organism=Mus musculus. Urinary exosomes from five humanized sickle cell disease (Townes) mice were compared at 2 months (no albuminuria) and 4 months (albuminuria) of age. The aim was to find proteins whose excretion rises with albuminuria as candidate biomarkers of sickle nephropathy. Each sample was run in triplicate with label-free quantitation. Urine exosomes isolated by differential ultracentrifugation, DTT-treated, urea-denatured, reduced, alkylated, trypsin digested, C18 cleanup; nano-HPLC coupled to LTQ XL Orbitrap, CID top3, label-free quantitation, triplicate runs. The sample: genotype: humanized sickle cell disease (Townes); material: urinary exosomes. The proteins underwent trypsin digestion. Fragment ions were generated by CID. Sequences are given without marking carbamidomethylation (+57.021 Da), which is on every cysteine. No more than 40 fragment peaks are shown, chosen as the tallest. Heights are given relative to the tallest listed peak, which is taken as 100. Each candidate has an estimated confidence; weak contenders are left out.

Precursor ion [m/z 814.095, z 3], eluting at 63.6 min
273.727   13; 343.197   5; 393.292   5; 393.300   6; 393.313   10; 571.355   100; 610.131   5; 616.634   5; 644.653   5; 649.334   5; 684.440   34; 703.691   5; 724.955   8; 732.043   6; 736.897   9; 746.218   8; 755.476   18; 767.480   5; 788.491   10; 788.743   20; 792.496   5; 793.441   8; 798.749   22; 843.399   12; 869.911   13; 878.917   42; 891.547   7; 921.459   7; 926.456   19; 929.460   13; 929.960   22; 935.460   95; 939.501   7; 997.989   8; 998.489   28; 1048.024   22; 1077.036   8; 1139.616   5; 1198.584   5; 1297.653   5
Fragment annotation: 571.355 -> y5, 684.440 -> y6, 755.476 -> y7, 1198.584 -> b10, 1297.653 -> b11, 649.334 -> b11²⁺, 843.399 -> b14²⁺, 878.917 -> b15²⁺, 935.460 -> b16²⁺, 1077.036 -> b19²⁺, 869.911 -> b15-H2O²⁺, 926.456 -> b16-H2O²⁺
Call: SLAVFEDHLWVSDWAIPSVIR (prob. 0.90)
PTMs: none
Intensity explained: 56%
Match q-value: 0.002
Source protein: Pro-epidermal growth factor (Egf, P01132)
Position in protein: 695-715
Protein's organism: Mus musculus
Neutral mass: 2439.263 Da
Residues whose order the peaks leave open: S1-W10, S12-W14, P17-V19, I20-R21